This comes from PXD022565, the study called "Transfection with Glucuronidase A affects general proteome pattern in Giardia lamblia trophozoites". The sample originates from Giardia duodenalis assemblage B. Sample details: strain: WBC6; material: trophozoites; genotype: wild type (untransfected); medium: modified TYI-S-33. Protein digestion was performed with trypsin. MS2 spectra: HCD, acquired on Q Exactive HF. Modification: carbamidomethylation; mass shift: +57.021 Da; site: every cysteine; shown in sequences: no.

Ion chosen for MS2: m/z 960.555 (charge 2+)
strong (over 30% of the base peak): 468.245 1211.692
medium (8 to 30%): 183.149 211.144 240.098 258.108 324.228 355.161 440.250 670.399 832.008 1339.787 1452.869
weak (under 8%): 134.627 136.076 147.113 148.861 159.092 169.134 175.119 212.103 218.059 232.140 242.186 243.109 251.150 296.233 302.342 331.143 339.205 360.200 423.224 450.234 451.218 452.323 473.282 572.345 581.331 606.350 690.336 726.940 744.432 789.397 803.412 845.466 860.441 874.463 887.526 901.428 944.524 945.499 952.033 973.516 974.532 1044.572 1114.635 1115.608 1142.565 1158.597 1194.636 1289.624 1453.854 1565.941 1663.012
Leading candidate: [Acetyl]-SQPIIKPGLVCIVLQGR (99%)
Elemental formula: C86H150N24O23S | Monoisotopic mass: 1919.1026 Da | Matched intensity: 83% | Cleavages seen: 13 of 16 | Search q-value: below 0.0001 | Protein's organism: Giardia duodenalis | Order taken from the database: S1-Q2, G8-L9, C11-I12
What each peak is: 175.119 (y1), 232.140 (y2), 360.200 (y3), 473.282 (y4), 572.345 (y5), 845.466 (y7), 944.524 (y8), 1114.635 (y10), 1211.692 (y11), 606.350 (y11++), 1339.787 (y12), 670.399 (y12++), 1452.869 (y13), 726.940 (y13++), 1565.941 (y14), 1663.012 (y15), 832.008 (y15++), 258.108 (b2), 355.161 (b3), 468.245 (b4), 581.331 (b5), 887.526 (y16-NH3++), 240.098 (b2-H2O), 450.234 (b4-H2O), 451.218 (b4-NH3), 440.250 (a4), 952.033 (precursor-NH3++), 183.149 (PI-CO internal), 211.144 (PI internal), 242.186 (IK internal), 324.228 (PII internal), 339.205 (QPI internal), 452.323 (PIIK internal)